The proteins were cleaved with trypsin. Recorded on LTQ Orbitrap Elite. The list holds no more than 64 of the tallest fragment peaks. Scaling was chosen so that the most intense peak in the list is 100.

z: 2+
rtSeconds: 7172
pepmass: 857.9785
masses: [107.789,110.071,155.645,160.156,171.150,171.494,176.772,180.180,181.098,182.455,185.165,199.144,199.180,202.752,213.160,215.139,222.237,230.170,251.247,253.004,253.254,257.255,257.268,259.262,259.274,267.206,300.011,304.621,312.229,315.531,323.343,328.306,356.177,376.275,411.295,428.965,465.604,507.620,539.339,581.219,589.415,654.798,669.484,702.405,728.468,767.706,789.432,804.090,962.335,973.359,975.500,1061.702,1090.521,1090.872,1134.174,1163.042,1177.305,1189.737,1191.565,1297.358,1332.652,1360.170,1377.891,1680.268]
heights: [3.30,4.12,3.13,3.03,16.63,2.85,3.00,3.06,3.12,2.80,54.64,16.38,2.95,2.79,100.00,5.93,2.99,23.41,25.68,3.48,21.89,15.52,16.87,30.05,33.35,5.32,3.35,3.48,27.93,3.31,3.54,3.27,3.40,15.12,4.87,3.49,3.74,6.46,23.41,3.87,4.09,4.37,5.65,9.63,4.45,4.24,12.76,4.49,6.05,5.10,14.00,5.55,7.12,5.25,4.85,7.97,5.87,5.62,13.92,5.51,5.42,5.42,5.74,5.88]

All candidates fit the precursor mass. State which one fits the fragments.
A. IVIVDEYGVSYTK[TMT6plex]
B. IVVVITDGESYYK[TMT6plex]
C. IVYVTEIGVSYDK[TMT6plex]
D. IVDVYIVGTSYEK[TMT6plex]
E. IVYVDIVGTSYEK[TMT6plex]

Choose B, IVVVITDGESYYK[TMT6plex]. Matched b and y ions per candidate: 2 for A, 10 for B, 2 for C, 2 for D and 2 for E.

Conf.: 99%
Ion assignments:
376.275,y1
539.339,y2
702.405,y3
789.432,y4
975.500,y6
1090.521,y7
1191.565,y8
213.160,b2
312.229,b3
411.295,b4
185.165,a2
171.150,internal-VV-CO
199.144,internal-VV
215.139,internal-IT
230.170,intact tag